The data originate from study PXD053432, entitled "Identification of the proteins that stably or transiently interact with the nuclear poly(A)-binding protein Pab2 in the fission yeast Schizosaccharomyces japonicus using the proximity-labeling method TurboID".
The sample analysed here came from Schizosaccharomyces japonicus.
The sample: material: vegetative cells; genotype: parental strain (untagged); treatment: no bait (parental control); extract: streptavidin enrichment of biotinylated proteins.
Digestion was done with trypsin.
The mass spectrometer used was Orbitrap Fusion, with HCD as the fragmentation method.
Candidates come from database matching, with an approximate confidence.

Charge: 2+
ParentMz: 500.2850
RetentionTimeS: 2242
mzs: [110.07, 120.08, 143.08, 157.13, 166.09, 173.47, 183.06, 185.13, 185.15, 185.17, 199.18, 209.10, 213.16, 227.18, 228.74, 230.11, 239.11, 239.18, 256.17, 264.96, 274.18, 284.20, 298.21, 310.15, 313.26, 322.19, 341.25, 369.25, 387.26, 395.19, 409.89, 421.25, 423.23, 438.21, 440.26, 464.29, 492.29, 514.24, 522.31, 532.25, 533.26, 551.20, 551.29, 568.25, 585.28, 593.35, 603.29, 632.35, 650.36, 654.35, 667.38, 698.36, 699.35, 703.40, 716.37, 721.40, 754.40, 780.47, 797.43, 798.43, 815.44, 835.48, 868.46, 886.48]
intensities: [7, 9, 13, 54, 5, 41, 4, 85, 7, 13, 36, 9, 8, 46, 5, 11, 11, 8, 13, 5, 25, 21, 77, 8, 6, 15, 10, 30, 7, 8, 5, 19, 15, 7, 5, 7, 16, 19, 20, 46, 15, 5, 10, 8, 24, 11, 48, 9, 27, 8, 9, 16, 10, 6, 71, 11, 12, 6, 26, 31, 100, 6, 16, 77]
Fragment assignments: 166.09 = y1 +F, 395.19 = y3 +TQ, 532.25 = y4 +H, 603.29 = y5 +A, 716.37 = y6 +I, 815.44 = y7 +V, 886.48 = y8 +A, 185.13 = b2 +IA, 284.20 = b3 +V, 514.24 = y4-H2O, 585.28 = y5-H2O, 698.36 = y6-H2O, 797.43 = y7-H2O, 868.46 = y8-H2O, 157.13 = a2, 185.17 = int VI-CO, 209.10 = int AH, 213.16 = int VI, 230.11 = int TQ, 239.11 = int HT, 310.15 = int AHT, 322.19 = int IAH, 421.25 = int VIAH, 423.23 = int IAHT, 438.21 = int AHTQ, 110.07 = Imm-H, 120.08 = Imm-F
Peptide: IAVIAHTQF
How sure: 99%
Runners-up: none in contention
Monoisotopic mass: 998.5549 Da
Precursor mass error: +0.5 ppm
Matched intensity: 57%
Source protein: 60S ribosomal protein L22 (rpl22, B6JV20)
Position in protein: 61-69
Taxon: Schizosaccharomyces japonicus
Residues the ladder does not order: T7-Q8